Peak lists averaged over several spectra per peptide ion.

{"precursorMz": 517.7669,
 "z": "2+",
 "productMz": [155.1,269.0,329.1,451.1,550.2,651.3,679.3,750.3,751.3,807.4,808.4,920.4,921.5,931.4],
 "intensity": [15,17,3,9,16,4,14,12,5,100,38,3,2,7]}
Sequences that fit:
- NLGAEVFER (confidence 0.99)
Theoretical neutral mass: 1033.5193 Da
Assignments: 807.4 is y7; 808.4 is y7 13C; 550.2 is y4; 679.3 is y5; 750.3 is y6; 451.1 is y3; 751.3 is y6 13C; 920.4 is y8; 921.5 is y8 13C

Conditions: Origin (species): Zea mays. Fragmentation technique: HCD. Fragment tolerance: 0.5 m/z.